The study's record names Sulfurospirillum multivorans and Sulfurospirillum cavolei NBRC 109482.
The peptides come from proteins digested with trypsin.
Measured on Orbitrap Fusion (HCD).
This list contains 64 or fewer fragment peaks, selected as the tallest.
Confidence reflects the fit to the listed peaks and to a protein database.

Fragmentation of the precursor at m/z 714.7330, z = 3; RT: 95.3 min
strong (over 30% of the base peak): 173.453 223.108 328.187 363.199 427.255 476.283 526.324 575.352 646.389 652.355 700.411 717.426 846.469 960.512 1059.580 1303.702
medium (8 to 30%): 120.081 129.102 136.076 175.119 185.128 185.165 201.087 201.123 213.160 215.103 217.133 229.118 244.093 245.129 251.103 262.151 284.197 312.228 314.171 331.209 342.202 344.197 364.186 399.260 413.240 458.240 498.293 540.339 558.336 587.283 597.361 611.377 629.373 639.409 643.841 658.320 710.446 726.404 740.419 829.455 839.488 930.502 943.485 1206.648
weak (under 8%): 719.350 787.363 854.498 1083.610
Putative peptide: VDLVVIAEPFVNEAAVLTSR, very strong
PTMs: none | Calculated mass: 2141.1732 Da | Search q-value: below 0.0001 | Protein: Formate dehydrogenase, catalytic subunit alpha FdhA (fdhA3, A0AA86AQU3) | Residues: 486-505 | Measured neutral mass: 2141.177 Da | Order taken from the database: V1-D2
Ion assignments:
175.119  y1 +R
262.151  y2 +S
363.199  y3 +T
476.283  y4 +L
575.352  y5 +V
646.389  y6 +A
717.426  y7 +A
846.469  y8 +E
960.512  y9 +N
1059.580  y10 +V
1206.648  y11 +F
1303.702  y12 +P
652.355  y12(2+)
215.103  b2 +VD
328.187  b3 +L
427.255  b4 +V
526.324  b5 +V
639.409  b6 +I
710.446  b7 +A
839.488  b8 +E
1083.610  b10 +PF
943.485  y9-NH3
643.841  y12-NH3(2+)
399.260  a4
185.128  internal IA
185.165  internal LV-CO
201.087  internal AE
201.123  internal DL-CO
213.160  internal LV
217.133  internal PF-CO
229.118  internal DL
244.093  internal NE
245.129  internal PF
284.197  internal VIA
312.228  internal LVV
314.171  internal IAE
344.197  internal PFV
413.240  internal VIAE
458.240  internal PFVN
587.283  internal PFVNE
658.320  internal PFVNEA
120.081  immonium F
Another precursor seems to contribute: SYLIDLNYDITEAANIGVR, 3+, precursor 714.04. Ions: b2 251.103, y3 331.209, b3 364.186, y5 558.336, y6 629.373, y7 700.411, y8 829.455, y9 930.502